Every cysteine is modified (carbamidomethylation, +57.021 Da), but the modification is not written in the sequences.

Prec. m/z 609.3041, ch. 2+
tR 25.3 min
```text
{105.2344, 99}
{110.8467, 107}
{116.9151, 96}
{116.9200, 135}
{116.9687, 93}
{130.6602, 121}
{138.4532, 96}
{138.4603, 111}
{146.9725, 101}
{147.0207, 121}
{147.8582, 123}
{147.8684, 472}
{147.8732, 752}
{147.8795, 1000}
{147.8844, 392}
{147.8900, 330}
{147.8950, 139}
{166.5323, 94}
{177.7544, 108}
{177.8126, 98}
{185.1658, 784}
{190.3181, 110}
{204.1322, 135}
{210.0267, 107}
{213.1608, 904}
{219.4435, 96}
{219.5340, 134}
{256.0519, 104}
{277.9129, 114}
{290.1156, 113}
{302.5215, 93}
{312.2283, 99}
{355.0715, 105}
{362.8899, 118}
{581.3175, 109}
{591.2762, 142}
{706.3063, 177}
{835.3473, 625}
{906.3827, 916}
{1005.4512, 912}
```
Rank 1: VLVAEDDDVSR (near certain)
PTMs: none | Molecular formula: C50H84N14O21 | Calculated monoisotopic mass: 1216.5935 Da | Explained intensity: 43% | Cleavages seen: 5 of 10 | Organism: Nitratidesulfovibrio vulgaris | Order not shown by the fragments: V1-L2, D7-R11
Peak labels:
906.3827  y8
1005.4512  y9
213.1608  b2
185.1658  a2
835.3473  y7
706.3063  y6
591.2762  y5
312.2283  b3

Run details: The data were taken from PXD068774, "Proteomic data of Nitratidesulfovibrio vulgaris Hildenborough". This sample is of Nitratidesulfovibrio vulgaris str. Hildenborough origin. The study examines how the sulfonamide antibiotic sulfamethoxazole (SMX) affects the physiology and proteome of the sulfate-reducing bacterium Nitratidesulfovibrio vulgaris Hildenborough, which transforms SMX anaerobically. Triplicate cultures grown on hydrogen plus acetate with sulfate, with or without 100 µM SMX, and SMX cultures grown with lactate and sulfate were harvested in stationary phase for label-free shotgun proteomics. The peptides result from digestion with trypsin. Instrument = Orbitrap Fusion; fragmentation = HCD.